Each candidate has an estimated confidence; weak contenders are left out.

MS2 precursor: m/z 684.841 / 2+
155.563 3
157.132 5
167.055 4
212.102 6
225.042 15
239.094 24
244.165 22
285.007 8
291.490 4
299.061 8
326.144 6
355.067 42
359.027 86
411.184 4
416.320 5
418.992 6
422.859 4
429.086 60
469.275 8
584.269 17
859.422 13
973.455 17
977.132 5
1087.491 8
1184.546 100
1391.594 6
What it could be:
- ALPNNTS(+27.99)SSPQPK, 25%
- ALPNNTSS(+27.99)SPQPK, 25%
- ALPNNTSSS(+27.99)PQPK, 25%
- ALPNNT(+27.99)SSSPQPK, 15%
The peaks do not settle the modification site.
Source protein: Cellular tumor antigen p53 (TP53, P04637)
Observed mass: 1367.667 Da
Fragment ions for the leading candidate: a_2 = 157.132; y_2 = 244.165; internal-PNN = 326.144; y_4 = 469.275; y_11-NH3^2 = 584.269; y_9 = 973.455; y_10 = 1087.491; y_11 = 1184.546

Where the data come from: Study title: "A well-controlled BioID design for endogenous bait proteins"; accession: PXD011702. Material from Homo sapiens was analysed. The study develops a BioID proximity-labelling design for endogenous p53 in which a T2A-BirA* module is knocked into the TP53 locus and a base editor converts T2A cleavage into a p53-BirA* fusion, giving isogenic control and bait populations. Endogenous-design samples are compared with forced overexpression of p53-BirA* and parental controls by label-free quantification after doxorubicin treatment, in biological triplicate. Conditions of this sample: strain: HCT116; material: cells; treatment: doxorubicin and biotin; dose: doxorubicin 1 µM; biotin 50 µM; time: 24 h; medium: McCoy's 5A with dialyzed FBS; extract: streptavidin enrichment of biotinylated proteins. Peptides were produced with trypsin as the protease. MS used: Q Exactive. Peaks come from MaxQuant's processed lists, in which most multiply charged fragments are given as 1+.